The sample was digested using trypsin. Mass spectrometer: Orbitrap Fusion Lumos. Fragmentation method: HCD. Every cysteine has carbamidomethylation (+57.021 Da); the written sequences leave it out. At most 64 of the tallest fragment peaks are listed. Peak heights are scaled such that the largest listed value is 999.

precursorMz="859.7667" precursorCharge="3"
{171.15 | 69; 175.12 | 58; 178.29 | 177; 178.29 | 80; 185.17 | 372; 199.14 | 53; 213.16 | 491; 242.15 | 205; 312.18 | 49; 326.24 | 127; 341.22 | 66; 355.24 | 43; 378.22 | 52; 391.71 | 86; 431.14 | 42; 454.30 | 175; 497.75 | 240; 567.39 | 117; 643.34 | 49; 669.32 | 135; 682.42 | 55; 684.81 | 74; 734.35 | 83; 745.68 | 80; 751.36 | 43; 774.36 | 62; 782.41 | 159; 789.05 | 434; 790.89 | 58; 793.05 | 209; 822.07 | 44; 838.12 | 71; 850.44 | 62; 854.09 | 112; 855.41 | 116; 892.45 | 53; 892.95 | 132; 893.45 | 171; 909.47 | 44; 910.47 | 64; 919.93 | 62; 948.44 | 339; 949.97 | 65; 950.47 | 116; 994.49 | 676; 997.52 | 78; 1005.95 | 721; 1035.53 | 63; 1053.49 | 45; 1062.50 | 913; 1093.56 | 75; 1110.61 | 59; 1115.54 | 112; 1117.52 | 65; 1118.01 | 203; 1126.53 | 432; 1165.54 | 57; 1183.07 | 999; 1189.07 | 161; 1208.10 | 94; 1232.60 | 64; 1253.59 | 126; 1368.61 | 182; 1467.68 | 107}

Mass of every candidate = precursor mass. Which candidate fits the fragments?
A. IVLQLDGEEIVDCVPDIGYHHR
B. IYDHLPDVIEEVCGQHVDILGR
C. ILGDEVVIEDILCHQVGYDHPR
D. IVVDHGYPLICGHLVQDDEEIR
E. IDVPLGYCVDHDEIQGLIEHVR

It is A, IVLQLDGEEIVDCVPDIGYHHR. Matched ions (b and y): 29 for A, 3 for B, 2 for C, 4 for D and 2 for E.

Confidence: 0.99
What each peak is:
y1	175.12
a2	185.17
b2	213.16
int. LQ	242.15
y2	312.18
b3	326.24
int. VLQ	341.22
int. LQL	355.24
y6^2	391.71
int. DGEE	431.14
b4	454.30
y8^2	497.75
b5	567.39
y5	669.32
b6	682.42
y11^2	684.81
y12^2	734.35
y19^3	751.36
y6	782.41
y20^3	789.05
y13^2	790.89
y21^3	822.07
precursor-NH3^3	854.09
y14^2	855.41
y15^2	919.93
y16^2	948.44
y8	994.49
b9	997.52
y17^2	1005.95
y18-H2O^2	1053.49
y18^2	1062.50
y9	1093.56
b10	1110.61
y19-H2O^2	1117.52
y19-NH3^2	1118.01
y19^2	1126.53
y20^2	1183.07
y21^2	1232.60
y10	1253.59
y11	1368.61
y12	1467.68